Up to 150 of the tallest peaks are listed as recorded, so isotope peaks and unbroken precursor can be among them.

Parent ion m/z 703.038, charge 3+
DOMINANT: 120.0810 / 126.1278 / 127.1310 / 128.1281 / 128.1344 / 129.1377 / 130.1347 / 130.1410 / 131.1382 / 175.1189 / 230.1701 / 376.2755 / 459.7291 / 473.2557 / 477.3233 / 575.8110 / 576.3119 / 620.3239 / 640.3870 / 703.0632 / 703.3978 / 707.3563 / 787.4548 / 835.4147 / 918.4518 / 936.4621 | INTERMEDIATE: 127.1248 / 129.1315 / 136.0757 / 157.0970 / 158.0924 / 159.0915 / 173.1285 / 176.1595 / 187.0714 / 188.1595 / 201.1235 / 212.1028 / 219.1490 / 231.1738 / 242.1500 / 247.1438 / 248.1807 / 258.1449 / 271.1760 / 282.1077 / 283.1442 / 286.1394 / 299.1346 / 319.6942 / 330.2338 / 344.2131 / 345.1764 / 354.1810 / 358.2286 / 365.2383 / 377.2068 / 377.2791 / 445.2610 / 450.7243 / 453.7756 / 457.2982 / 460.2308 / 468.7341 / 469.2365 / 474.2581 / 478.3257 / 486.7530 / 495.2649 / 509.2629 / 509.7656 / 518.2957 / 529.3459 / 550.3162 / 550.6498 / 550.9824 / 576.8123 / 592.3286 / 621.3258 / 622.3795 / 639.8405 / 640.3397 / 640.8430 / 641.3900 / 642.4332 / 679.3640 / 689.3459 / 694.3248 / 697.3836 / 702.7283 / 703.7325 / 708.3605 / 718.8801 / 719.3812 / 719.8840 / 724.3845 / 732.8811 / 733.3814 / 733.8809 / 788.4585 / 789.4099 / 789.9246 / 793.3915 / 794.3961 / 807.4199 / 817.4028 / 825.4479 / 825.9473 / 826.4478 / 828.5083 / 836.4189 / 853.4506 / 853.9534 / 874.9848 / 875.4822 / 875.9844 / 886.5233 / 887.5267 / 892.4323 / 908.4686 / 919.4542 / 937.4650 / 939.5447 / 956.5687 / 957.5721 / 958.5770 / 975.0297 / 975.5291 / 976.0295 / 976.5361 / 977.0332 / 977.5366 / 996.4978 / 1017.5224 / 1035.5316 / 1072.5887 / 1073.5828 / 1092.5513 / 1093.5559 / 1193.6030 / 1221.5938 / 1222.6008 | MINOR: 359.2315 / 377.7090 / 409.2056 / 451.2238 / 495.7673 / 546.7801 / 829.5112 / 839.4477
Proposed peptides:
1) [+229.1629]-NEFSQTVGEVFYTK[+229.1629] (prob. 90%)
Formula: C91[13C]8H149N19[15N]2O29
Theoretical neutral mass: 2106.1039 Da
Share of listed intensity explained: 59%
Protein: Choline transporter-like protein 4 (SLC44A4, Q53GD3)
Residues: 130-143
Species: Homo sapiens
Stretches of unproven order: none
Ions assigned:
120.0810,Imm-F
126.1278,reporter
127.1248,reporter
127.1310,reporter
128.1281,reporter
128.1344,reporter
129.1315,reporter
129.1377,reporter
130.1347,reporter
130.1410,reporter
131.1382,reporter
136.0757,Imm-Y
157.0970,internal VG
173.1285,internal TV-CO
187.0714,internal GE
201.1235,internal TV
219.1490,internal VF-CO
230.1701,whole tag
231.1738,whole tag M+1
247.1438,internal VF
258.1449,internal TVG
286.1394,internal VGE
344.2131,b(1)
376.2755,y(1)
377.2791,y(1) M+1
445.2610,a(2)
473.2557,b(2)
474.2581,b(2) M+1
477.3233,y(2)
478.3257,y(2) M+1
592.3286,a(3)
620.3239,b(3)
621.3258,b(3) M+1
622.3795,y(3)-H2O
640.3870,y(3)
641.3900,y(3) M+1
679.3640,a(4)
689.3459,b(4)-H2O
707.3563,b(4)
708.3605,b(4) M+1
787.4548,y(4)
788.4585,y(4) M+1
807.4199,a(5)
817.4028,b(5)-H2O
835.4147,b(5)
836.4189,b(5) M+1
886.5233,y(5)
887.5267,y(5) M+1
908.4686,a(6)
918.4518,b(6)-H2O
919.4542,b(6)-H2O M+1
936.4621,b(6)
937.4650,b(6) M+1
1017.5224,b(7)-H2O
1035.5316,b(7)
1072.5887,y(7)
1073.5828,y(7) M+1
1092.5513,b(8)
1093.5559,b(8) M+1
1193.6030,a(9)
1221.5938,b(9)
1222.6008,b(9) M+1

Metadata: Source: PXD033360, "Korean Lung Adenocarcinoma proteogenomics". Sample from Homo sapiens. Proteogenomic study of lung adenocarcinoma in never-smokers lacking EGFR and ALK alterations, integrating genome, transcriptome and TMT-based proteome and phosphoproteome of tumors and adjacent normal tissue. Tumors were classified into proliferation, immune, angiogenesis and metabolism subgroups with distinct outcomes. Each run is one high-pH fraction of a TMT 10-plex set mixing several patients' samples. Recorded for this sample: material: lung tissue; clinical group: never-smoker lung adenocarcinoma without EGFR or ALK alteration; extract: tryptic peptides, high-pH reversed-phase fraction, global proteome; fraction: 20. Proteins were subjected to digestion with trypsin. Acquired on Q Exactive with HCD.